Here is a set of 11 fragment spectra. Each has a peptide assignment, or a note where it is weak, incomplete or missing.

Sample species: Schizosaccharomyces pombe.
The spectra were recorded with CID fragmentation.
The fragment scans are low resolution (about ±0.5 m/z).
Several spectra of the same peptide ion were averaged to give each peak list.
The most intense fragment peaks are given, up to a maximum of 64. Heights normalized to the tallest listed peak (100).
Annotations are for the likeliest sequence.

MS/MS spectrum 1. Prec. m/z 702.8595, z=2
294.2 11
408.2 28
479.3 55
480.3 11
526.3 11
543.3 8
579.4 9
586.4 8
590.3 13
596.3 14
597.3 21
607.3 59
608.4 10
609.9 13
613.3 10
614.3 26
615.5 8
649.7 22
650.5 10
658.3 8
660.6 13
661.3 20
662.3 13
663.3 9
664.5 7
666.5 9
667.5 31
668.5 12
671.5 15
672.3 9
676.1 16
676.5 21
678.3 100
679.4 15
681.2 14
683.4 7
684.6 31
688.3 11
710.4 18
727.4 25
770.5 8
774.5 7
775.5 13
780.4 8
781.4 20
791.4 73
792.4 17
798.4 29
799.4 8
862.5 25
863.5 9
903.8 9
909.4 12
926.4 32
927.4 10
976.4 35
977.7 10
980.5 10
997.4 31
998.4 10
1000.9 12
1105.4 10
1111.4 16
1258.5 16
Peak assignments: y2+ +FK at 294.2, y3+ +N at 408.2, y4+ +A at 479.3, y5+ +Q at 607.3, y6+ +A at 678.3, y7+ +L at 791.4, y8+ +A at 862.5, y9+ +N at 976.4, y10+ +E at 1105.4, y11++ +L at 609.9, y12++ +D at 667.5, b5+ at 543.3, b6+ +A at 614.3, b7+ +L at 727.4, b8+ +A at 798.4, b9+ +Q at 926.4, b10+ +A at 997.4, b11+ +N at 1111.4, b12+ +F at 1258.5, y5-NH3+ at 590.3, y6-NH3+ at 661.3, y7-NH3+ at 774.5, y12-H2O++ at 658.3, b5-NH3+ at 526.3, b6-H2O+ at 596.3, b6-NH3+ at 597.3, b7-NH3+ at 710.4, b8-H2O+ at 780.4, b8-NH3+ at 781.4, b9-NH3+ at 909.4, b10-NH3+ at 980.5, a8+ at 770.5, y4+ 13C at 480.3, y5+ 13C at 608.4, y6+ 13C at 679.4, y7+ 13C at 792.4, b8+ 13C at 799.4, y8+ 13C at 863.5, b9+ 13C at 927.4, b10+ 13C at 998.4
Peptide call: ADLENALAQANFK - 99%
PTMs: none | Intensity explained: 75%

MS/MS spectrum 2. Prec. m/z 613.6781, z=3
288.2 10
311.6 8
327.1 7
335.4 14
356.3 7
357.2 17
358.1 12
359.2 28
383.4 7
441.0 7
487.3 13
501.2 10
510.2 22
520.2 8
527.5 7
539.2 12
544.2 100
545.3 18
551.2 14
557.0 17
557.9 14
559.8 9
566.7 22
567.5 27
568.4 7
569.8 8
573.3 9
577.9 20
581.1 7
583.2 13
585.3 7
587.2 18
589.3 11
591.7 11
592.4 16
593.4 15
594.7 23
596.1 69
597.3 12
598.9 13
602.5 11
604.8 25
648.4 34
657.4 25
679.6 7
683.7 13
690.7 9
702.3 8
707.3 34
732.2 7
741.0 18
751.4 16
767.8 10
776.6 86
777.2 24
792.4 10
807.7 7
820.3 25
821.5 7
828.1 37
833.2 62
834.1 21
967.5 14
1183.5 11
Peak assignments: y2+ +LR at 288.2, y3+ +A at 359.2, y4+ +Q at 487.3, y5+ +G at 544.2, y6+ +L at 657.4, y9++ +FSQ at 510.2, y10++ +I at 566.7, b6+ at 707.3, b7+ +I at 820.3, b8+ +F at 967.5, b10++ +SQ at 591.7, b11++ +L at 648.4, b13++ +GQ at 741.0, b14++ +A at 776.6, b15++ +L at 833.2, y5+ 13C at 545.3
Peptide call: GIM(ox)YLLIFSQLGQALR - 99%
PTMs: oxidation on M3 | Intensity explained: 44%

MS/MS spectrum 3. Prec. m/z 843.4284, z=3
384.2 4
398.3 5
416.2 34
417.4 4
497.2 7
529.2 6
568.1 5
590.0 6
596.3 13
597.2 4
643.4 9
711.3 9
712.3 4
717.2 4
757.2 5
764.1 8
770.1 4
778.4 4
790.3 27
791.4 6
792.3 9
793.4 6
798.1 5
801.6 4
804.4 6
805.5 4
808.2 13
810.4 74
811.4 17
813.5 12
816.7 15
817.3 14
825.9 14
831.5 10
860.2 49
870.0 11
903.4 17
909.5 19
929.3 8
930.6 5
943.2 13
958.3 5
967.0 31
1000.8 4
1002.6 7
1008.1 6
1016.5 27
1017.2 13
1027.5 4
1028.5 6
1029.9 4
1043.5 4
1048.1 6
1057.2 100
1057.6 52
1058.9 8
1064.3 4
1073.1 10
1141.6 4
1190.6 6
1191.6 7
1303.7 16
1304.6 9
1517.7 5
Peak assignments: y4+ at 416.2, y5+ +I at 529.2, y6+ +N at 643.4, y7+ +F at 790.3, y8+ +L at 903.4, y9+ +V at 1002.6, y16++ at 860.2, y17++ +V at 909.5, y18++ +D at 967.0, y19++ +V at 1016.5, y20++ +I at 1073.1, b3+ +GYY at 384.2, b4+ +I at 497.2, b5+ +V at 596.3, b6+ +D at 711.3, b7+ +V at 810.4, b14++ at 764.1, b15++ +V at 813.5, b16++ +L at 870.0, b17++ +F at 943.2, b19++ +NI at 1057.2, b22++ +PDG at 1191.6, b7-H2O+ at 792.3, b15-H2O++ at 804.4, b19-H2O++ at 1048.1, y4+ 13C at 417.4, b5+ 13C at 597.2, b6+ 13C at 712.3, y7+ 13C at 791.4, b7-H2O+ 13C at 793.4
Peptide call: GYYIVDVPFDGTQAVLFNIPDGK - 99%
PTMs: none | Intensity explained: 65%

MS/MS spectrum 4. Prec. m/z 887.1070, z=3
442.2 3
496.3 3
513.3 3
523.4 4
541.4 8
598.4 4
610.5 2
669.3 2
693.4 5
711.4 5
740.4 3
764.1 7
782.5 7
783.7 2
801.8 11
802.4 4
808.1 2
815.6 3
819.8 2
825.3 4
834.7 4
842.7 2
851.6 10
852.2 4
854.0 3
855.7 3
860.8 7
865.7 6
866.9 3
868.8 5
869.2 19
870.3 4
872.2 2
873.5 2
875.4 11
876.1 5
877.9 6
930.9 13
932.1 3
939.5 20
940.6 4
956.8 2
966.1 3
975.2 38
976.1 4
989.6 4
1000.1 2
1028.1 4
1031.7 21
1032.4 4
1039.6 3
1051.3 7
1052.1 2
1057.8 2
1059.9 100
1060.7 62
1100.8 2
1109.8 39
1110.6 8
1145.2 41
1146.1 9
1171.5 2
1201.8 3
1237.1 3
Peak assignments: y6+ at 610.5, y16++ at 875.4, y17++ +Q at 939.5, y18++ +A at 975.2, y19++ +I at 1031.7, y20++ +G at 1059.9, y21++ +V at 1109.8, y22++ +A at 1145.2, y23++ +I at 1201.8, b5+ at 442.2, b6+ +V at 541.4, b7+ +G at 598.4, b8+ +I at 711.4, b9+ +A at 782.5, b8-H2O+ at 693.4, b11-H2O+ at 1039.6, y15++ or y23+++ at 801.8, y17-H2O++ or y17-NH3++ at 930.9
Peptide call: GEAIAVGIAQM(ox)STVELSTC(cam)DHGVVAK - 90%
PTMs: oxidation on M11 and carbamidomethylation on C19 | Intensity explained: 57%

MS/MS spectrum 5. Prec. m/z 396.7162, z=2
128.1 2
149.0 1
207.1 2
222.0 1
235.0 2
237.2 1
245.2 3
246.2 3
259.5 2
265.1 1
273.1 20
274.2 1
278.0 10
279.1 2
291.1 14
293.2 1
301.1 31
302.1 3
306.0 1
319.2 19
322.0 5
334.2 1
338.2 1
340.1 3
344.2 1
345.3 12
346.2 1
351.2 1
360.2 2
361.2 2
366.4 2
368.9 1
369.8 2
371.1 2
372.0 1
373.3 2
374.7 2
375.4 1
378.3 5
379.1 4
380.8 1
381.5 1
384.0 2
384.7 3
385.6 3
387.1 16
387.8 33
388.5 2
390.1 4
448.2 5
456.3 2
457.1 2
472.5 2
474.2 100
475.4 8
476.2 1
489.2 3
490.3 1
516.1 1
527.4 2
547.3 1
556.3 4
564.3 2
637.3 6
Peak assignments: y2+ +VK at 246.2, y3+ +V at 345.3, y4+ +E at 474.2, b4+ at 319.2, b5+ +E at 448.2, b4-H2O+ at 301.1, a4+ at 291.1, p-H2O++ at 387.8, y4+ 13C at 475.4
Peptide call: GGFGEVVK - 75%

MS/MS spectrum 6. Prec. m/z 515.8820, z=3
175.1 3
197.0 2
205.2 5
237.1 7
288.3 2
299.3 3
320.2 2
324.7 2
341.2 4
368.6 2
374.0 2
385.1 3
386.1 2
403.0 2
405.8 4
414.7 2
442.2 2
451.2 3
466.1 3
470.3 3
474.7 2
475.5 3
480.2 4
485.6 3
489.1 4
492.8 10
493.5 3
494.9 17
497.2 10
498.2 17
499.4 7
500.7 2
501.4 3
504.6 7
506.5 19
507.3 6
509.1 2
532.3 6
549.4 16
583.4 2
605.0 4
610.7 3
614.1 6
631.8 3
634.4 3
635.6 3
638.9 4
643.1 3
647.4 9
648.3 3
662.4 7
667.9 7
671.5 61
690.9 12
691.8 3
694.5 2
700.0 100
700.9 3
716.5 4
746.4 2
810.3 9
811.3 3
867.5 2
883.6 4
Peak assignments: y5+ at 647.4, y6+ +Y at 810.3, y8++ +TW at 549.4, y10++ +DE at 671.5, y11++ +G at 700.0, b2+ +FG at 205.2, b3+ +D at 320.2, y11-H2O++ at 690.9, y5+ 13C at 648.3, y6+ 13C at 811.3
Peptide call: FGDETWYDM(ox)THK - 99%
PTMs: oxidation on M9 | Intensity explained: 47%

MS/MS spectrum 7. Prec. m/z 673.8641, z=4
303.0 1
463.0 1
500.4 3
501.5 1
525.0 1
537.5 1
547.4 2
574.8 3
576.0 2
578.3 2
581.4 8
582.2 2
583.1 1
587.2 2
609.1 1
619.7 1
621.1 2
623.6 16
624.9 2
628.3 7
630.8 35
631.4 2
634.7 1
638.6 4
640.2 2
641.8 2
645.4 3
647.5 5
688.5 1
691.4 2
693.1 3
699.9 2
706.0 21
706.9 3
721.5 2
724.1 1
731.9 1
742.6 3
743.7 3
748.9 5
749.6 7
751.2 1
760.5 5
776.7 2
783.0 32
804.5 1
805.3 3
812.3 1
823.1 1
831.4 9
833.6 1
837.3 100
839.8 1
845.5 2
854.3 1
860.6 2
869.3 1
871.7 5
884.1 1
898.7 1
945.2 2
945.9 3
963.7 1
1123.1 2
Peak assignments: y7+ at 742.6, y11++ at 574.8, y13++ +HV at 693.1, y14++ +I at 749.6, y16++ +DE at 871.7, y16+++ at 581.4, y17++ +F at 945.2, y17+++ at 630.8, y19+++ +LL at 706.0, b5+ at 578.3
Peptide call: ALYTELLFDEIHVGVIHGELPQAK - 90%
PTMs: none | Intensity explained: 26%

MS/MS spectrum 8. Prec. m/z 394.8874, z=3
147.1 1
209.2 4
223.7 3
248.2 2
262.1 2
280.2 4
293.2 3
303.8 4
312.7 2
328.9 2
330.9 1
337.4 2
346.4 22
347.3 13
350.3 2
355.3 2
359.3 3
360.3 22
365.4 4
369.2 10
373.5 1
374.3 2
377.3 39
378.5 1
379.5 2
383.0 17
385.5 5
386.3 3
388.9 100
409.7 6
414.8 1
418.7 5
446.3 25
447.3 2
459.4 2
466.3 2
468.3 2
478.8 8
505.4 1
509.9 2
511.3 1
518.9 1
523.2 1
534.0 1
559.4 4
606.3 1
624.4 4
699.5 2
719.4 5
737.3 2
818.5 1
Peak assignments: y3+ +VTK at 347.3, y4+ +V at 446.3, y4++ at 223.7, y5+ +I at 559.4, y7++ +GT at 359.3, b2+ +AH at 209.2, b7+ at 624.4, b7++ at 312.7, b8+ +I at 737.3, b8++ at 369.2, b9++ +V at 418.7, y7-H2O++ at 350.3, y10-H2O++ at 478.8, b7-H2O++ at 303.8, b8-H2O+ at 719.4, b8-H2O++ at 360.3, b11-H2O++ at 509.9, p-H2O+++ at 388.9, y4+ 13C at 447.3
Peptide call: AHGAEGTIVVTK - 99%
PTMs: none | Intensity explained: 61%

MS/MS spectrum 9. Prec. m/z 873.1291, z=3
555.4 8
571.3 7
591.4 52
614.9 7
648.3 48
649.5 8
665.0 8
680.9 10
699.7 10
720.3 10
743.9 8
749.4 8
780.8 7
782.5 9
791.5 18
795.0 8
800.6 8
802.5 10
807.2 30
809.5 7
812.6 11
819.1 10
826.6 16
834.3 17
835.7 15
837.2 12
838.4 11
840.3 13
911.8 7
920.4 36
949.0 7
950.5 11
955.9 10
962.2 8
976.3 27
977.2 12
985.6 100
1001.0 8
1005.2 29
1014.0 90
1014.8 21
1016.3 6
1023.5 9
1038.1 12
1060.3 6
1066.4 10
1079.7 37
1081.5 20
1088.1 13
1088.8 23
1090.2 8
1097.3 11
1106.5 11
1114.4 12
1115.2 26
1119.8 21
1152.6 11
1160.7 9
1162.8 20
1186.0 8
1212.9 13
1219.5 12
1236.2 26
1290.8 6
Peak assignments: y5+ at 591.4, y6+ +G at 648.3, y11+ at 1219.5, y12+ +A at 1290.8, y15++ +TLV at 802.5, y20++ at 1038.1, b12++ at 614.9, b14++ +VA at 699.7, b15++ +V at 749.4, b16++ +D at 807.2, b19++ +DEI at 985.6, b20++ +G at 1014.0, b22++ +PS at 1106.5, b23++ +L at 1162.8, b24++ +F at 1236.2, b18-H2O++ or b18-NH3++ at 920.4
Peptide call: AAM(ox)RPLGVAMTLVAVDDEIGPSLFK - 80% / AAMRPLGVAM(ox)TLVAVDDEIGPSLFK - 15%
Positional isomers that this scan does not fully resolve.

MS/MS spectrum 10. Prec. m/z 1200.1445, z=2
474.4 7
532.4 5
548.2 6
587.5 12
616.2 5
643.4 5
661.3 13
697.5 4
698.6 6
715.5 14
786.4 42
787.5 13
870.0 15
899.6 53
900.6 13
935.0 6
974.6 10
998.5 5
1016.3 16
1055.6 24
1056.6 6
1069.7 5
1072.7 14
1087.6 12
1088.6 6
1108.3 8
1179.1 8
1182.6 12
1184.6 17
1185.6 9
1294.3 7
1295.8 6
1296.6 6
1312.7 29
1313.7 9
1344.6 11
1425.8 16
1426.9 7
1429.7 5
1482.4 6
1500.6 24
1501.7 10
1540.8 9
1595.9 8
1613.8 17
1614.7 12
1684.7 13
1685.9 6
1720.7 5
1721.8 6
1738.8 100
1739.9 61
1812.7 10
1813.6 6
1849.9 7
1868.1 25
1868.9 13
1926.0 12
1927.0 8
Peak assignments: y4+ at 474.4, y5+ +I at 587.5, y6+ +Q at 715.5, y7+ +A at 786.4, y8+ +I at 899.6, y9+ +V at 998.5, y10+ +G at 1055.6, y11+ +E at 1184.6, y12+ +Q at 1312.7, y13+ +I at 1425.8, y14+ +D at 1540.8, y16+ +PT at 1738.8, y16++ at 870.0, y17+ +E at 1868.1, y18++ +Y at 1016.3, y19++ +I at 1072.7, y20++ +A at 1108.3, b5+ at 532.4, b6+ +E at 661.3, b9+ +PTD at 974.6, b10+ +I at 1087.6, b12+ +QE at 1344.6, b14+ +GV at 1500.6, b15+ +I at 1613.8, b18+ +AQI at 1926.0, y6-H2O+ at 697.5, y12-NH3+ at 1295.8, y17-H2O+ at 1849.9, b6-H2O+ at 643.4, b10-H2O+ at 1069.7, b15-H2O+ at 1595.9, y7+ 13C at 787.5, y8+ 13C at 900.6, y10+ 13C at 1056.6, b10+ 13C at 1088.6, y11+ 13C at 1185.6, y12+ 13C at 1313.7, y13+ 13C at 1426.9, b14+ 13C at 1501.7, b15+ 13C at 1614.7, y16+ 13C at 1739.9, y17+ 13C at 1868.9, b18+ 13C at 1927.0
Peptide call: ALAIYEPTDIQEGVIAQILEGR - 99%
PTMs: none | Intensity explained: 86%

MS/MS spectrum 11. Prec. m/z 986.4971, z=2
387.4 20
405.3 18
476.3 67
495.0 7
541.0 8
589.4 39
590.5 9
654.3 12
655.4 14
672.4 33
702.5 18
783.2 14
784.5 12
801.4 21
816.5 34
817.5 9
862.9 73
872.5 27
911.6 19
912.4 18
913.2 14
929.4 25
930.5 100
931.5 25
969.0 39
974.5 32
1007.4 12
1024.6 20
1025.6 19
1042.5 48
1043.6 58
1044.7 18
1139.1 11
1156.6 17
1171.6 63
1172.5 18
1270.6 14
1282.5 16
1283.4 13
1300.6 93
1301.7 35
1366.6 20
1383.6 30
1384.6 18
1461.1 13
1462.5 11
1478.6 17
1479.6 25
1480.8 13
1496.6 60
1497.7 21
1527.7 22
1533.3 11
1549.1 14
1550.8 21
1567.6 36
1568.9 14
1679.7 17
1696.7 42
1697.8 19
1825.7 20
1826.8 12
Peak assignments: y3+ +EEK at 405.3, y4+ +A at 476.3, y5+ +L at 589.4, y6+ +L at 702.5, y7+ +N at 816.5, y8+ +N at 930.5, y9+ +L at 1043.6, y10+ +Q at 1171.6, y11+ +E at 1300.6, y13+ +NI at 1527.7, y15++ +SE at 872.5, b6+ at 672.4, b7+ +E at 801.4, b8+ +Q at 929.4, b9+ +L at 1042.5, b10+ +N at 1156.6, b11+ +N at 1270.6, b12+ +L at 1383.6, b13+ +L at 1496.6, b14+ +A at 1567.6, b15+ +E at 1696.7, b16+ +E at 1825.7, b6-H2O+ at 654.3, b6-NH3+ at 655.4, b7-H2O+ at 783.2, b7-NH3+ at 784.5, b9-H2O+ at 1024.6, b12-NH3+ at 1366.6, b13-H2O+ at 1478.6, b13-NH3+ at 1479.6, b14-NH3+ at 1550.8, b15-NH3+ at 1679.7, y5+ 13C at 590.5, y7+ 13C at 817.5, y8+ 13C at 931.5, y9+ 13C at 1044.7, y10+ 13C at 1172.5, y11+ 13C at 1301.7, b12+ 13C at 1384.6, b13+ 13C at 1497.7, b15+ 13C at 1697.8, b16+ 13C at 1826.8
Peptide call: DLSENIEQLNNLLAEEK - 99%
PTMs: none | Intensity explained: 77%